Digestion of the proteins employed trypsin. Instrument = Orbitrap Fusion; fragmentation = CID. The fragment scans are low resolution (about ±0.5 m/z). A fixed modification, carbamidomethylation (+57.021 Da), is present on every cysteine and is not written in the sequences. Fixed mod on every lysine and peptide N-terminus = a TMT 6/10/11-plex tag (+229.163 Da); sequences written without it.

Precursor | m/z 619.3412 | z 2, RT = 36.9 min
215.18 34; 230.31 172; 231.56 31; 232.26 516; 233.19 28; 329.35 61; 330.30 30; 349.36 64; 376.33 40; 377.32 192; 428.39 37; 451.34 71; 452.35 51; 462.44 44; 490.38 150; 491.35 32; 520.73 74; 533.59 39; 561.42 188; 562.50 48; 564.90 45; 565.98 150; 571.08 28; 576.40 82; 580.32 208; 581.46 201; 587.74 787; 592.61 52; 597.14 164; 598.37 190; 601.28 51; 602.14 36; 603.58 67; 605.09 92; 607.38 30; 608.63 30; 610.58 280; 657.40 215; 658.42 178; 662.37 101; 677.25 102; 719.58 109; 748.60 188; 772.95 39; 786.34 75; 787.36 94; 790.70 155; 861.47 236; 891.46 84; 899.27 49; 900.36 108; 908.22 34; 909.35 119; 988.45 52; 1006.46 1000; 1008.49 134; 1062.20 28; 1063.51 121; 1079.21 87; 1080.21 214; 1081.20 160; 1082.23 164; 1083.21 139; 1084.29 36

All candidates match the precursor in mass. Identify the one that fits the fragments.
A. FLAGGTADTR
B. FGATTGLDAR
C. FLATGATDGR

Pick C, FLATGATDGR. Matched b and y ions per candidate: 8 for A, 3 for B and 14 for C.

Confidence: 0.99
Fragment ions: 215.18 [y2-17], 232.26 [y2], 329.35 [y3-18], 349.36 [a1], 377.32 [b1], 462.44 [a2], 490.38 [b2], 491.35 [b2+i], 533.59 [a3], 561.42 [b3], 562.50 [b3+i], 576.40 [y6], 610.58 [precursor-18^2], 662.37 [b4], 677.25 [y7], 719.58 [b5], 748.60 [y8], 790.70 [b6], 861.47 [y9], 891.46 [b7], 988.45 [b8-18], 1006.46 [b8], 1063.51 [b9]